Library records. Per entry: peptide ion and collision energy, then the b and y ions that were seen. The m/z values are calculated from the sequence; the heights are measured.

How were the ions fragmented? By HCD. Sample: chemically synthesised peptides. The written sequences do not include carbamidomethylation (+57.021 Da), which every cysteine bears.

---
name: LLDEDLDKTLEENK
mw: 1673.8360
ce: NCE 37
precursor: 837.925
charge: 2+
MZ: [147.113, 227.175, 261.156, 342.202, 390.198, 471.245, 519.241, 545.293, 586.272, 602.806, 632.325, 667.328, 724.841, 733.373, 814.383, 861.468, 942.478, 976.495, 1043.526, 1089.579, 1156.610, 1204.606, 1333.648, 1448.675]
height: [0.53, 0.76, 1.00, 0.68, 0.31, 0.10, 0.46, 0.05, 0.36, 0.07, 0.40, 0.12, 0.17, 0.69, 0.11, 0.57, 0.05, 0.45, 0.17, 0.27, 0.04, 0.25, 0.10, 0.29]
annotation: ["y1", "b2", "y2", "b3", "y3", "b4", "y4", "y9(2+)", "b5", "y10(2+)", "y5", "y11(2+)", "y12(2+)", "y6", "b7", "y7", "b8", "y8", "b9", "y9", "b10", "y10", "y11", "y12"]

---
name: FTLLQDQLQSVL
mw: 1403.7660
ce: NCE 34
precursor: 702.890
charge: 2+
MZ: [132.102, 231.170, 249.123, 318.202, 362.207, 475.292, 603.350, 718.377, 802.430, 846.436, 959.520, 1174.610]
height: [0.74, 0.79, 0.92, 0.11, 0.89, 0.57, 0.60, 0.55, 0.06, 1.00, 0.51, 0.09]
annotation: ["y1", "y2", "b2", "y3", "b3", "b4", "b5", "b6", "y7", "b7", "b8", "b10"]

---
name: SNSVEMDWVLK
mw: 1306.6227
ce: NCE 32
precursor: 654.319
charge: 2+
MZ: [147.113, 202.082, 260.197, 289.114, 359.265, 388.183, 545.345, 660.372, 791.412, 920.455, 1019.523, 1106.555]
height: [0.21, 0.75, 0.31, 0.37, 0.19, 0.02, 0.29, 0.20, 0.41, 1.00, 0.28, 0.39]
annotation: ["y1", "b2", "y2", "b3", "y3", "b4", "y4", "y5", "y6", "y7", "y8", "y9"]

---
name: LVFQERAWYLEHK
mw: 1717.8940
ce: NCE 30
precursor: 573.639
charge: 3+
MZ: [147.113, 213.160, 284.172, 413.214, 526.298, 551.793, 616.315, 617.329, 680.344, 689.362, 753.878, 803.412]
height: [0.05, 0.16, 0.11, 0.03, 0.03, 0.02, 0.06, 0.02, 0.12, 0.03, 1.00, 0.20]
annotation: ["y1", "b2", "y2", "y3", "y4", "y8(2+)", "y9(2+)", "b5", "y10(2+)", "y5", "y11(2+)", "y12(2+)"]

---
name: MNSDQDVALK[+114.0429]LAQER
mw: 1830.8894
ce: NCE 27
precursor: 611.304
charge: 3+
MZ: [175.119, 246.091, 304.162, 333.123, 429.743, 432.220, 486.285, 503.257, 521.804, 571.338, 616.341, 691.235, 750.394, 793.910, 850.932, 858.479, 861.341, 971.563, 974.425, 1042.600, 1141.669, 1256.696]
height: [0.17, 0.36, 0.19, 0.09, 0.27, 0.42, 0.38, 0.76, 0.15, 0.14, 1.00, 0.14, 0.15, 0.57, 0.40, 0.63, 0.13, 0.47, 0.10, 0.65, 0.14, 0.08]
annotation: ["y1", "b2", "y2", "b3", "y6(2+)", "y3", "y7(2+)", "y4", "y8(2+)", "y9(2+)", "y5", "b6", "y12(2+)", "y13(2+)", "y14(2+)", "y6", "b8", "y7", "b9", "y8", "y9", "y10"]

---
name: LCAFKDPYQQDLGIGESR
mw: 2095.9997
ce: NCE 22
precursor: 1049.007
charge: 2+
MZ: [175.119, 274.122, 345.159, 391.194, 448.215, 492.228, 561.299, 618.321, 620.323, 731.405, 735.349, 803.397, 846.432, 876.931, 912.450, 974.490, 992.465, 995.466, 1102.549, 1123.524, 1251.583, 1362.665, 1366.610, 1477.692, 1479.694, 1536.715, 1605.787, 1649.799, 1835.863]
height: [0.05, 0.08, 0.18, 0.03, 0.22, 0.20, 0.05, 0.18, 0.16, 0.50, 1.00, 0.15, 0.07, 0.14, 0.16, 0.12, 0.07, 0.07, 0.09, 0.06, 0.05, 0.85, 0.29, 0.39, 0.13, 0.02, 0.06, 0.09, 0.07]
annotation: ["y1", "b2", "b3", "y3", "y4", "b4", "y5", "y6", "b5", "y7", "b6", "y14(2+)", "y8", "y15(2+)", "y16(2+)", "y9", "y17(2+)", "b8", "y10", "b9", "b10", "y12", "b11", "y13", "b12", "b13", "y14", "b14", "b16"]

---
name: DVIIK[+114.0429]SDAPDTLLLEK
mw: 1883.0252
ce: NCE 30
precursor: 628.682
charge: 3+
MZ: [147.113, 215.103, 276.155, 328.187, 389.239, 441.271, 464.771, 500.290, 502.324, 601.319, 615.408, 683.409, 716.455, 722.388, 770.441, 778.930, 831.482, 835.472, 885.468, 928.535, 999.572, 1114.599, 1201.631, 1443.769]
height: [0.14, 0.70, 0.11, 0.34, 0.14, 0.04, 0.60, 0.07, 0.13, 0.03, 0.05, 0.02, 0.17, 1.00, 0.06, 0.67, 0.17, 0.29, 0.03, 0.57, 0.15, 0.15, 0.43, 0.05]
annotation: ["y1", "b2", "y2", "b3", "y3", "b4", "y8(2+)", "y9(2+)", "y4", "y11(2+)", "y5", "b5", "y6", "y12(2+)", "b6", "y13(2+)", "y7", "y14(2+)", "b7", "y8", "y9", "y10", "y11", "y12"]

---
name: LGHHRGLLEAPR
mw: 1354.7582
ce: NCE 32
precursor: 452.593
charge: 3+
MZ: [171.113, 175.119, 272.172, 301.169, 308.172, 329.680, 343.209, 386.222, 442.764, 456.275, 472.251, 507.286, 524.804, 542.804, 585.336, 593.334, 621.844, 658.353, 698.420, 755.441, 771.437]
height: [0.02, 0.06, 0.05, 0.04, 0.07, 0.05, 0.17, 0.09, 0.03, 0.14, 0.18, 0.06, 1.00, 0.02, 0.13, 0.19, 0.49, 0.01, 0.02, 0.08, 0.03]
annotation: ["b2", "y1", "y2", "b5(2+)", "b3", "b6(2+)", "y3", "b7(2+)", "b8(2+)", "y8(2+)", "y4", "b9(2+)", "y9(2+)", "b10(2+)", "y5", "y10(2+)", "y11(2+)", "b6", "y6", "y7", "b7"]

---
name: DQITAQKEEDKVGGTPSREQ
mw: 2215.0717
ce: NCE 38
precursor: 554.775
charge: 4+
MZ: [147.076, 244.093, 308.656, 357.177, 432.220, 465.736, 519.252, 529.262, 529.783, 563.280, 586.959, 587.297, 616.305, 620.641, 643.815, 651.818, 657.320, 658.336, 716.339, 717.353, 721.860, 774.374, 780.387, 831.396, 844.416, 879.935, 914.458, 930.464, 1043.500, 1058.559, 1173.586]
height: [0.47, 0.86, 0.36, 0.05, 0.05, 0.02, 0.31, 0.02, 0.06, 0.03, 0.03, 0.08, 0.91, 0.05, 0.02, 0.02, 0.05, 0.07, 0.07, 0.09, 0.05, 0.19, 0.16, 1.00, 0.02, 0.08, 0.02, 0.31, 0.02, 0.03, 0.02]
annotation: ["y1", "b2", "y5(2+)", "b3", "y3", "y9(2+)", "y4", "b5", "y10(2+)", "y15(3+)", "y16(3+)", "y11(2+)", "y5", "y17(3+)", "b11(2+)", "y12(2+)", "b6", "y18(3+)", "y13(2+)", "y6", "b13(2+)", "y7", "y14(2+)", "y8", "y15(2+)", "y16(2+)", "b8", "y9", "b9", "y10", "y11"]

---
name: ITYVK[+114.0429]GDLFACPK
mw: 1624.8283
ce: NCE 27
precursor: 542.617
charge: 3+
MZ: [147.113, 215.139, 238.120, 244.166, 311.655, 368.197, 378.202, 404.196, 446.232, 475.233, 477.271, 502.774, 575.290, 622.302, 624.824, 706.356, 719.409, 735.386, 756.879, 776.430, 850.413, 891.457, 907.434, 1004.541, 1149.572, 1248.641]
height: [0.04, 0.62, 0.01, 0.46, 0.14, 0.05, 0.09, 0.24, 0.04, 0.70, 0.05, 0.02, 0.99, 0.98, 0.80, 1.00, 0.04, 0.31, 0.64, 0.01, 0.14, 0.17, 0.95, 0.06, 0.33, 0.06]
annotation: ["y1", "b2", "y4(2+)", "y2", "y5(2+)", "y6(2+)", "b3", "y3", "b7(2+)", "y4", "b4", "b8(2+)", "y9(2+)", "y5", "y10(2+)", "y11(2+)", "b5", "y6", "y12(2+)", "b6", "y7", "b7", "y8", "b8", "y9", "y10"]

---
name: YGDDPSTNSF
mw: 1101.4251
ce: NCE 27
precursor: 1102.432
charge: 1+
MZ: [221.092, 253.118, 336.119, 367.161, 451.146, 468.209, 548.199, 652.294, 736.278, 767.321, 850.321, 937.353, 939.369]
height: [0.01, 0.02, 0.03, 0.02, 0.21, 0.04, 0.12, 1.00, 0.28, 0.07, 0.19, 0.18, 0.02]
annotation: ["b2", "y2", "b3", "y3", "b4", "y4", "b5", "y6", "b7", "y7", "b8", "b9", "y9"]